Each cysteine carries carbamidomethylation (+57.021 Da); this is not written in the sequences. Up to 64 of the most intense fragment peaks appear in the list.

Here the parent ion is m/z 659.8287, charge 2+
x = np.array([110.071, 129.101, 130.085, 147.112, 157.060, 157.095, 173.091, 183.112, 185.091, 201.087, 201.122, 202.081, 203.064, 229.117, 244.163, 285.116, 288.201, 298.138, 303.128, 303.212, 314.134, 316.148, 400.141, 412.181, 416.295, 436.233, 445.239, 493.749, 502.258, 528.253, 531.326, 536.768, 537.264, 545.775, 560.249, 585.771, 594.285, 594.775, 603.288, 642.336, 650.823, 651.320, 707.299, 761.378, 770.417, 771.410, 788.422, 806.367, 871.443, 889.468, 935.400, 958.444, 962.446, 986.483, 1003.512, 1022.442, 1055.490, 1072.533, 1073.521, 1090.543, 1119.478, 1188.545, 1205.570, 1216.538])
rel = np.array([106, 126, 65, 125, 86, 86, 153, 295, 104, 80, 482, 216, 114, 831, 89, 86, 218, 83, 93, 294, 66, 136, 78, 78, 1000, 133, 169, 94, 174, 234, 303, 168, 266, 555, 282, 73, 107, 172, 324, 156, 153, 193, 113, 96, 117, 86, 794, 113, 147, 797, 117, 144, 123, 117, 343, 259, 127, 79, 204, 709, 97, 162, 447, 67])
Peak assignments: y_1-H2O (129.101) | y_1-NH3 (130.085) | y_1 (147.112) | a_2 (201.122) | internal SN (202.081) | internal DS (203.064) | b_2 (229.117) | internal SNT-H2O (285.116) | b_3-H2O (298.138) | internal SNT (303.128) | y_2 (303.212) | b_3 (316.148) | b_4-H2O (412.181) | y_3 (416.295) | y_7-H2O^2 (436.233) | y_7^2 (445.239) | y_8-NH3^2 (493.749) | y_8^2 (502.258) | y_4 (531.326) | y_9-H2O^2 (536.768) | y_9-NH3^2 (537.264) | y_9^2 (545.775) | y_10-H2O^2 (594.285) | y_10-NH3^2 (594.775) | y_10^2 (603.288) | parent-H2O^2 (650.823) | parent-NH3^2 (651.320) | y_6-H2O (770.417) | y_6 (788.422) | y_7 (889.468) | y_8-NH3 (986.483) | y_8 (1003.512) | y_9-H2O (1072.533) | y_9-NH3 (1073.521) | y_9 (1090.543) | y_10-NH3 (1188.545) | y_10 (1205.570)
Leading candidate: LDSNTEQDIRK, 99%
PTMs: none | Elemental formula: C53H91N17O22 | Monoisotopic mass: 1317.6525 Da | Error: -7.3 ppm | Explained intensity: 74% | Cleavages seen: 9 of 10 | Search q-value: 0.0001 | Neutral mass: 1317.643 Da | Order not shown by the fragments: E6-Q7

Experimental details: Enzyme: trypsin. The mass spectrometer used was Orbitrap Exploris 480, with HCD as the fragmentation method.